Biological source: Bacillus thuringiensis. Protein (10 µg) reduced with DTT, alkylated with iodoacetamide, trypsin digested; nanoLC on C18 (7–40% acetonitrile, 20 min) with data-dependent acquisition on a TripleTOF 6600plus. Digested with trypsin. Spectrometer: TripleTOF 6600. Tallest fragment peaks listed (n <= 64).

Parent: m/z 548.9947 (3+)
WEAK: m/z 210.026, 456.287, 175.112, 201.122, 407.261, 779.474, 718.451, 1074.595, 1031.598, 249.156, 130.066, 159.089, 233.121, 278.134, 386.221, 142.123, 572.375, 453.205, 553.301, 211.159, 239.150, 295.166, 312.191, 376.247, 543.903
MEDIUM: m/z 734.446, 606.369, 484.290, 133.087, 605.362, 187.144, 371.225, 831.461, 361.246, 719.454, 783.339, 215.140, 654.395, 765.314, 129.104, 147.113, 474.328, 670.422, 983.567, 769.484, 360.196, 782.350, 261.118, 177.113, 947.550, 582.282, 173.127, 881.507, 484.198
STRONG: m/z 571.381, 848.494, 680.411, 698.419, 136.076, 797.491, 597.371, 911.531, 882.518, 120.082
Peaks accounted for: 147.113 y1 +K, 361.246 y3 +TI, 474.328 y4 +I, 571.381 y5 +P, 734.446 y6 +Y, 848.494 y7 +N, 947.550 y8 +V, 484.290 b4, 597.371 b5 +L, 698.419 b6 +T, 797.491 b7 +V, 911.531 b8 +N, 1074.595 b9 +Y, 129.104 y1-H2O, 831.461 y7-NH3, 239.150 b2-NH3, 680.411 b6-H2O, 779.474 b7-H2O, 670.422 a6, 173.127 internal TV-CO, 187.144 internal LT-CO, 201.122 internal TV, 215.140 internal LT, 312.191 internal PIT, 136.076 Imm-Y
Leading candidate: VRDILTVNYPITIK
Certainty: 99%
Lower-ranked matches: none found
Modifications: none | Molecular formula: C76H129N19O21 | Calculated mass: 1643.9610 Da | Precursor mass error: +0.7 ppm | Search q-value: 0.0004